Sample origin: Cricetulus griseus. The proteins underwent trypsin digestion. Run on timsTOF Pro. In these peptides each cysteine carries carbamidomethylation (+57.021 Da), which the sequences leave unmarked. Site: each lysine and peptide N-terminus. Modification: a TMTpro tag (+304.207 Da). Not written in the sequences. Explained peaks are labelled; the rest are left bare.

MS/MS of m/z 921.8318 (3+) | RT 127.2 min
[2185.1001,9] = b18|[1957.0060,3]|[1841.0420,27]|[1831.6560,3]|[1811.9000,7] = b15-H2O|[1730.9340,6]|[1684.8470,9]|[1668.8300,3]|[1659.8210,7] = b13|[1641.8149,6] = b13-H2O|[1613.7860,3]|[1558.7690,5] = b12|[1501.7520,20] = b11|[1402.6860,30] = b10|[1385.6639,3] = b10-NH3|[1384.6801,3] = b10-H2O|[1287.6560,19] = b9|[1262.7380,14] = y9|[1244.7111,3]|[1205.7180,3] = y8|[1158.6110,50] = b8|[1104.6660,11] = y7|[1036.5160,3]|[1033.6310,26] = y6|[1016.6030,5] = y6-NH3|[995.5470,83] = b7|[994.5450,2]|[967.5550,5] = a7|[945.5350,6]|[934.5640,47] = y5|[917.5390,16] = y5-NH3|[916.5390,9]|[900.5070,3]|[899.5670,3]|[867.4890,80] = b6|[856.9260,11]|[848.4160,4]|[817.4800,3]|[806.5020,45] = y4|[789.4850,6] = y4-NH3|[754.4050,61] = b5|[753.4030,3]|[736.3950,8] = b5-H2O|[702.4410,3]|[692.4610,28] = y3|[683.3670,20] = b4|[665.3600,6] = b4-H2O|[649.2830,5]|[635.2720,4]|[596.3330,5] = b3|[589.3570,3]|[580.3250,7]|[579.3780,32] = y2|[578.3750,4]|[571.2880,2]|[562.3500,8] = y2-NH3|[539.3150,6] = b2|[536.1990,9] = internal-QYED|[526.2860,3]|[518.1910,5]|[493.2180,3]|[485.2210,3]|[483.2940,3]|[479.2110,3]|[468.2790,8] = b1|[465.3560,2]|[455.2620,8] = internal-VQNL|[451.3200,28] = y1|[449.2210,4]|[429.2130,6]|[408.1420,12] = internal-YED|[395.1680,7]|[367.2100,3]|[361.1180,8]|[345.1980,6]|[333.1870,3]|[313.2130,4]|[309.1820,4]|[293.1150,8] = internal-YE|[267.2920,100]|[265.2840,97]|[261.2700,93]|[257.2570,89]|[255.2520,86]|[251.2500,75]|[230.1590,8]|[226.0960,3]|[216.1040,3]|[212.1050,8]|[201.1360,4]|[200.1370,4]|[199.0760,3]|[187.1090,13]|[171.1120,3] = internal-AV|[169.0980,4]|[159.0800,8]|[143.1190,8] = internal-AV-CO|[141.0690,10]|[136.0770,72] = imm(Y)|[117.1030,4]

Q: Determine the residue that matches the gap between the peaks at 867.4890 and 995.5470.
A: Difference 128.0580, in line with glutamine (Q) (residue mass 128.0586).

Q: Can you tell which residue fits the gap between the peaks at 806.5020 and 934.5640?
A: The step is 128.0620; glutamine (Q) has residue mass 128.0586 and matches it.

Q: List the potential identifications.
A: YAGSALQYEDVGTAVQNLQK
Posterior probability: 99%

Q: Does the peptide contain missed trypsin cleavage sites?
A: Missed cleavages: none.